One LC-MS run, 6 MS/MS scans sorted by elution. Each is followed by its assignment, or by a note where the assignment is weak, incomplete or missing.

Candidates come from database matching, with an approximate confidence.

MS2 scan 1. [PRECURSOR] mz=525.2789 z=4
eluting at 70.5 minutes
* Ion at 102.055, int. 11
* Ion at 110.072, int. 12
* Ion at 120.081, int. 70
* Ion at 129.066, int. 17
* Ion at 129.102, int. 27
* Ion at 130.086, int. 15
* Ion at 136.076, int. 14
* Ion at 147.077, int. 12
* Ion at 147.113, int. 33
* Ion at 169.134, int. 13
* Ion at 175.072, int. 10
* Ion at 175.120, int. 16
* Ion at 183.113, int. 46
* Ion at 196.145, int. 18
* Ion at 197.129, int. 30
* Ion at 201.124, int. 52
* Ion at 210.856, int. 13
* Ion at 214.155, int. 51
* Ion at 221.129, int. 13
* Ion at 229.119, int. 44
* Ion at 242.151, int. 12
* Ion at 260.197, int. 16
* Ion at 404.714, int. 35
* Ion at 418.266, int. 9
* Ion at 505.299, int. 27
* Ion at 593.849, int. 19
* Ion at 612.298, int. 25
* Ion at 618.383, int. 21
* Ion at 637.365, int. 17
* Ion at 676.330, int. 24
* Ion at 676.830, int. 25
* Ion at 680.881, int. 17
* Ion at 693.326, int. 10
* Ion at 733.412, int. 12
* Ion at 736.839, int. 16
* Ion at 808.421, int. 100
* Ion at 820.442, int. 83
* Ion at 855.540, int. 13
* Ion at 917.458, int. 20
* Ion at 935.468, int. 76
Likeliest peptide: EVFTSSSSSSSRQ(+0.98)TRPILK (fairly high, 90%)
Intensity explained: 29%
Bonds covered: 6 of 18
From protein: Keratin, type I cytoskeletal 16 (KRT16, P08779)
Measured neutral mass: 2097.086 Da
Ion assignments:
a1: 102.055
immonium F: 120.081
y1-H2O: 129.102
y1-NH3: 130.086
y1: 147.113
a2: 201.124
b2: 229.119
y2: 260.197
y10++: 593.849
y11++: 637.365
y12++: 680.881

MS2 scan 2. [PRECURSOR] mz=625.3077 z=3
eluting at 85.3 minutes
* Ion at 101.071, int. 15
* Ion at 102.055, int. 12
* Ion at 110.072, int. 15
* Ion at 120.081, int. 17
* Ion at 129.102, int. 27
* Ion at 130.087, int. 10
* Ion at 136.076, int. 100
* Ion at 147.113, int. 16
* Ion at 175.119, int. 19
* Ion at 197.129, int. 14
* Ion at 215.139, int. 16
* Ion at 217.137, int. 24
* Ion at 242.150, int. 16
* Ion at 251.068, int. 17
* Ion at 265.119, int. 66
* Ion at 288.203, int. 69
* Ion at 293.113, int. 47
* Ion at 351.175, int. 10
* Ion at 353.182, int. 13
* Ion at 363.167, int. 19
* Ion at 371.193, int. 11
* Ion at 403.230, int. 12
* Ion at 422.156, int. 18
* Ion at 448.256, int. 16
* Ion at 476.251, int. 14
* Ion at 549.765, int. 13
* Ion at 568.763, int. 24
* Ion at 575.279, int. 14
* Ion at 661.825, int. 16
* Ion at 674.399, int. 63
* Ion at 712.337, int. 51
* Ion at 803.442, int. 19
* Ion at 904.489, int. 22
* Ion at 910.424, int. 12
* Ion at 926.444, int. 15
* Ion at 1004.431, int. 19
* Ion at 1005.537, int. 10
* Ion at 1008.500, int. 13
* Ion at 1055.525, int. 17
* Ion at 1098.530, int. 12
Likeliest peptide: YEELQITAGR(+0.98)HGDDLR (high, 98%)
Intensity explained: 60%
Bonds covered: 9 of 15
From protein: Keratin, type II cytoskeletal 6B (KRT6B, P04259)
Measured neutral mass: 1872.901 Da
Ion assignments:
immonium Q: 101.071
immonium E: 102.055
immonium H: 110.072
immonium Y: 136.076
y1: 175.119
int IT-H2O: 197.129
int IT: 215.139
int LQ: 242.150
a2: 265.119
y2: 288.203
b2: 293.113
int ELQ-H2O: 353.182
int ELQ: 371.193
y3: 403.230
b3: 422.156
y10++: 549.765
y5: 575.279
y12-NH3++: 661.825
y6: 712.337
y8: 926.444
y10: 1098.530

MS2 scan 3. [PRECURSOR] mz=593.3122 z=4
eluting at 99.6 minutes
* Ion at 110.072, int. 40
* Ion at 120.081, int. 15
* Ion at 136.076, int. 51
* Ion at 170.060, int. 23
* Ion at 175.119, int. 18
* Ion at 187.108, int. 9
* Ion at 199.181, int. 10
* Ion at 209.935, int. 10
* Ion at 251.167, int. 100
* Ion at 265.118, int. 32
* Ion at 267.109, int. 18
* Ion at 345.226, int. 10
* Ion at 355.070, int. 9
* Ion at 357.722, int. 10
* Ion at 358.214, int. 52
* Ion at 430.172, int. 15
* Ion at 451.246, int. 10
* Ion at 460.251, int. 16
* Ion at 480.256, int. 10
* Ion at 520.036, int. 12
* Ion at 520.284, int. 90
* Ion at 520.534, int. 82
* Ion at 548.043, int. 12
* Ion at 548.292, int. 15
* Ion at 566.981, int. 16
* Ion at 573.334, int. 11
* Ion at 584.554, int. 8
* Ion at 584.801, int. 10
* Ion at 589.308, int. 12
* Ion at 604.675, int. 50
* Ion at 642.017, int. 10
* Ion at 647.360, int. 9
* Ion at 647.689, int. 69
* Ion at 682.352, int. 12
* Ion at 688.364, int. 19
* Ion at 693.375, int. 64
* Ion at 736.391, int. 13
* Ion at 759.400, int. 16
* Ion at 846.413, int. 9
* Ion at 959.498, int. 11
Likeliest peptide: YEHELALRQTVEADVN(+0.98)GLRR (fairly high, 90%)
Intensity explained: 71%
Bonds covered: 9 of 19
From protein: Keratin, type I cytoskeletal 16 (KRT16, P08779)
Measured neutral mass: 2369.220 Da
Ion assignments:
immonium H: 110.072
immonium Y: 136.076
y1: 175.119
y4++: 251.167
a2: 265.118
int EH: 267.109
y6++: 358.214
b3: 430.172
y8++: 451.246
y18++++: 520.284
y18++++ 13C: 520.534
y15+++: 566.981
y16+++: 604.675
y17+++: 647.689
y18+++: 693.375
y19+++: 736.391

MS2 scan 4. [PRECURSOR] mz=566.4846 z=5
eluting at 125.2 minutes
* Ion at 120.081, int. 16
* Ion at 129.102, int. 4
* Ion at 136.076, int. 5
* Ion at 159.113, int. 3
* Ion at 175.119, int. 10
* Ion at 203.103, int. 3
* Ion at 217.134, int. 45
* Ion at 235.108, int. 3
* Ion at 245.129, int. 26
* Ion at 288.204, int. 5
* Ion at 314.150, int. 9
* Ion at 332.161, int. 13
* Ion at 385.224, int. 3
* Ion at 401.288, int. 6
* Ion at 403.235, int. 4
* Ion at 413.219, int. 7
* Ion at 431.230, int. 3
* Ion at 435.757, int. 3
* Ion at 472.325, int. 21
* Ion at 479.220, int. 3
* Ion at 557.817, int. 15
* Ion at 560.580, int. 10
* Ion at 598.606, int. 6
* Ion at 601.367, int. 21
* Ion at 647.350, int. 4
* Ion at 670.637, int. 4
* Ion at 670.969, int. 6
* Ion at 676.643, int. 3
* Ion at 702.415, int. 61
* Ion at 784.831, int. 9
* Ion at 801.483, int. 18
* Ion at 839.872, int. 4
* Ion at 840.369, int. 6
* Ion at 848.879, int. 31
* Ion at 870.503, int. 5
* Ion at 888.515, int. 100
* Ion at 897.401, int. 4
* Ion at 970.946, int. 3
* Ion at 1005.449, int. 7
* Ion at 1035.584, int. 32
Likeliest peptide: KGYFEDRRPSANC(+57.02)DPFSVTEALIR (fairly high, 90%)
Intensity explained: 87%
Bonds covered: 10 of 23
From protein: Glutamine synthetase (GLUL, P15104)
Measured neutral mass: 2827.387 Da
Ion assignments:
immonium F: 120.081
immonium Y: 136.076
y1: 175.119
int PF-CO: 217.134
int FS: 235.108
int PF: 245.129
y2: 288.204
b3-NH3: 332.161
y3: 401.288
int PFSV: 431.230
y8-H2O++: 435.757
y4: 472.325
y10-H2O++: 557.817
b15+++: 598.606
y5: 601.367
b17+++: 676.643
y6: 702.415
y7: 801.483
b14-H2O++: 839.872
b14-NH3++: 840.369
b14++: 848.879
y8-H2O: 870.503
y8: 888.515
b15++: 897.401
b16++: 970.946
b17-H2O++: 1005.449
y9: 1035.584

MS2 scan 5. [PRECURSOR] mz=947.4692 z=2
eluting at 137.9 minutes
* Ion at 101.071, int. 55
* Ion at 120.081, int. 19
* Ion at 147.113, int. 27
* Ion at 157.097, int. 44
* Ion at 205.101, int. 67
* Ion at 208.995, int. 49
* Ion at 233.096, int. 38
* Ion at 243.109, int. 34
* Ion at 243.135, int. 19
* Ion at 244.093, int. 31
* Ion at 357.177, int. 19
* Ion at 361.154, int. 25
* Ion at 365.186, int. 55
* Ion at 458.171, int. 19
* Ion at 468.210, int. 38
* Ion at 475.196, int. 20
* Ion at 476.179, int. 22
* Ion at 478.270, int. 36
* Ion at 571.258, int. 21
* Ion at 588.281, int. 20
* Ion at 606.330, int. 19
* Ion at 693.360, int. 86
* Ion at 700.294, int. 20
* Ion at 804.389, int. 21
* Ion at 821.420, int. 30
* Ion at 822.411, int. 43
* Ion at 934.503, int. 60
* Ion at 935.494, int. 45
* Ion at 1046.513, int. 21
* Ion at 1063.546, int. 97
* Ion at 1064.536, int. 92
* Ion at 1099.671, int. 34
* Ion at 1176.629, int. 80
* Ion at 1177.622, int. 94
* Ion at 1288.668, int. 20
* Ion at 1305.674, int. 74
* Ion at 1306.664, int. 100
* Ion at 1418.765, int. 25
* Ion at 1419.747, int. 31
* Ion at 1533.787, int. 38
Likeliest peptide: TMQNLEIELQ(+0.98)SQLSMK (medium, 65%) or TMQN(+0.98)LEIELQSQLSMK (very low, 35%)
From protein: Keratin, type I cytoskeletal 14 (KRT14, P02533)
Measured neutral mass: 1892.924 Da
Ion assignments, assuming the first:
immonium Q: 101.071
y1: 147.113
a2: 205.101
b2: 233.096
int QN: 243.109
int LE: 243.135
int NLE: 357.177
b3: 361.154
y3: 365.186
b4-NH3: 458.171
b4: 475.196
y4: 478.270
b5-NH3: 571.258
b5: 588.281
y5: 606.330
y6: 693.360
b6-NH3: 700.294
y7-H2O: 804.389
y7: 822.411
y8: 935.494
y9-H2O: 1046.513
y9: 1064.536
y10: 1177.622
y11-H2O: 1288.668
y11: 1306.664
y12: 1419.747
y13: 1533.787

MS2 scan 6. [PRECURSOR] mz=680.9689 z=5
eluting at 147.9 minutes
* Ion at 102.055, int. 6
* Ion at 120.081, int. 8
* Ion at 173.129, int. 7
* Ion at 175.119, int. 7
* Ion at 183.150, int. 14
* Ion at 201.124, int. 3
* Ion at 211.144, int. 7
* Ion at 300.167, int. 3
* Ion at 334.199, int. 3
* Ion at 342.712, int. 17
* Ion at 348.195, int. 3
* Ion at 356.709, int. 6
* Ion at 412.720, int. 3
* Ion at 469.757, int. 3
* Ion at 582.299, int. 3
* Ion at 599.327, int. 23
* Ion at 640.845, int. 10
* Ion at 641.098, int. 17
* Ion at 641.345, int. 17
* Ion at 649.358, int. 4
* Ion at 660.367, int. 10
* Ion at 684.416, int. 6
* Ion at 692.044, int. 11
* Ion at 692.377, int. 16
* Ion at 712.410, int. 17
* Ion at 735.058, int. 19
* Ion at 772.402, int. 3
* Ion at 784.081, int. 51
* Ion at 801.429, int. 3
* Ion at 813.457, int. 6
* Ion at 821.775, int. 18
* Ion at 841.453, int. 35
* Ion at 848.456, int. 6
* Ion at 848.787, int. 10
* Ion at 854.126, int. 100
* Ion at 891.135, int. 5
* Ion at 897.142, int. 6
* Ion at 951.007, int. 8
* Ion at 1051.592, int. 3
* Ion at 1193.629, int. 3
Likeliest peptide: TVRQNLEPLFEQYINNLRRQLDSIVGER (fairly high, 90%)
Intensity explained: 80%
Bonds covered: 11 of 27
Measured neutral mass: 3399.808 Da
Ion assignments:
immonium E: 102.055
immonium F: 120.081
a2: 173.129
y1: 175.119
int PL-CO: 183.150
b2: 201.124
int PL: 211.144
b5++: 300.167
b6-NH3++: 348.195
b6++: 356.709
b7-NH3++: 412.720
b8++: 469.757
b5-NH3: 582.299
b5: 599.327
y16+++: 649.358
y6: 660.367
a6: 684.416
y17+++: 692.044
y17+++ 13C: 692.377
b6: 712.410
y18+++: 735.058
y19+++: 784.081
a7: 813.457
y20+++: 821.775
b7: 841.453
y21+++: 854.126
y22+++: 897.142
b9: 1051.592

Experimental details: Derived from Homo sapiens. Conditions of this sample: material: stimulated saliva; extract: LysC and trypsin digest; method: nano-LC C18 reversed phase, Q Exactive HF, top12 DDA HCD. The sample was digested using trypsin. How were the ions fragmented? By HCD.